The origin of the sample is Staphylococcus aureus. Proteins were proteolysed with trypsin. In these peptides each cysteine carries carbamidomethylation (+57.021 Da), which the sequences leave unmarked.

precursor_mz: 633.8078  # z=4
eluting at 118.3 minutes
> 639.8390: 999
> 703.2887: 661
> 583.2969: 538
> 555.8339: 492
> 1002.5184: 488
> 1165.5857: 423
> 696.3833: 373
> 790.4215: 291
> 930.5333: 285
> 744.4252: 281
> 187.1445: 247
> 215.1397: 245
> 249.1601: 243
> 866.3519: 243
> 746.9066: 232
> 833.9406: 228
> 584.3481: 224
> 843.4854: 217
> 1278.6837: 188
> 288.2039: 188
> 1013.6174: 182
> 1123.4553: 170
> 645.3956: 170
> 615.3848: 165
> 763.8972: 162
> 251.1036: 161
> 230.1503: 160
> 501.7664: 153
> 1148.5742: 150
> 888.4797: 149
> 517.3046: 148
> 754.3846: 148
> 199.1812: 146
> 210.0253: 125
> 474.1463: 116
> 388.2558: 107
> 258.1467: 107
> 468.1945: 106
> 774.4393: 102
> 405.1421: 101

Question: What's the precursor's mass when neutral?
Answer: 2531.202 Da. Working: subtract the proton mass 1.00728 from the m/z, then multiply by 4.

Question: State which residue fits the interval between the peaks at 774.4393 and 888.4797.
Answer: Peak-to-peak difference 114.0404; matches asparagine (N), residue mass 114.0429.

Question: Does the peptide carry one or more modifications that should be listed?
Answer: None.

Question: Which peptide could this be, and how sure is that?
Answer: TKNDEDYSSTILYNNEKELQK
Reliability: 99%

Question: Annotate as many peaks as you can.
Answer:
388.2558,y3
517.3046,y4
645.3956,y5
774.4393,y6
888.4797,y7
1002.5184,y8
501.7664,y8++
1165.5857,y9
583.2969,y9++
1278.6837,y10
639.8390,y10++
696.3833,y11++
746.9066,y12++
790.4215,y13++
833.9406,y14++
230.1503,b2
703.2887,b6
866.3519,b7
258.1467,y2-NH3
1148.5742,y9-NH3
468.1945,b8-H2O++
1123.4553,b10-H2O
187.1445,internal-TI-CO
215.1397,internal-TI
251.1036,internal-YS
474.1463,internal-NDED